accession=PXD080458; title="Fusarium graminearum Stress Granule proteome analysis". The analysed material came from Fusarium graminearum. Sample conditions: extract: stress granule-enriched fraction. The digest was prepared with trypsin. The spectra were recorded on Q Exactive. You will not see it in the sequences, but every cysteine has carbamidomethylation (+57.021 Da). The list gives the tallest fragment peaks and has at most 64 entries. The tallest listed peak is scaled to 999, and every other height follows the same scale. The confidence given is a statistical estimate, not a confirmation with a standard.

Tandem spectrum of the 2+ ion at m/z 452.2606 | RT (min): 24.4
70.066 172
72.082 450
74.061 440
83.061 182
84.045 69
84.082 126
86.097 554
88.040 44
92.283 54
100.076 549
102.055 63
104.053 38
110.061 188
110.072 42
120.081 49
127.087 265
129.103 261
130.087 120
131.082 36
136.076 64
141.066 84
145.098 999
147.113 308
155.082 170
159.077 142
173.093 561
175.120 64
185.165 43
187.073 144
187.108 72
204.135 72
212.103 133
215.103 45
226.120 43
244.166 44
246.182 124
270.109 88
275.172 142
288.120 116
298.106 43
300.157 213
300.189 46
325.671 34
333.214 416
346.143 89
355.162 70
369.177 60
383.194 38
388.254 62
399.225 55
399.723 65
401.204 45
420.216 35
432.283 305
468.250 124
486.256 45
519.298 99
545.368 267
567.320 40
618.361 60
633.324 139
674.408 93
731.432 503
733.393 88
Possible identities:
1. ATGEIVSVK 99%
Mods: none
Elemental formula: C39H70N10O14
Cleavages seen: 7 of 8
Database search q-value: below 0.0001
Protein's organism: Gibberella zeae
Neutral mass: 902.507 Da
Peak assignments:
72.082 → Imm-V
74.061 → Imm-T
84.045 → Imm-E-H2O
84.082 → Imm-K-NH3
86.097 → Imm-L/I
102.055 → Imm-E
129.103 → y1-H2O
130.087 → y1-NH3
131.082 → int(TG-CO)
141.066 → int(TG-H2O)
145.098 → a2
147.113 → y1
155.082 → b2-H2O
159.077 → int(TG)
173.093 → b2
187.073 → int(GE)
187.108 → int(VS)
212.103 → b3-H2O
246.182 → y2
270.109 → int(TGE-H2O)
288.120 → int(TGE)
300.157 → int(GEI)
333.214 → y3
399.225 → int(GEIV)
401.204 → int(TGEI)
432.283 → y4
545.368 → y5
674.408 → y6
731.432 → y7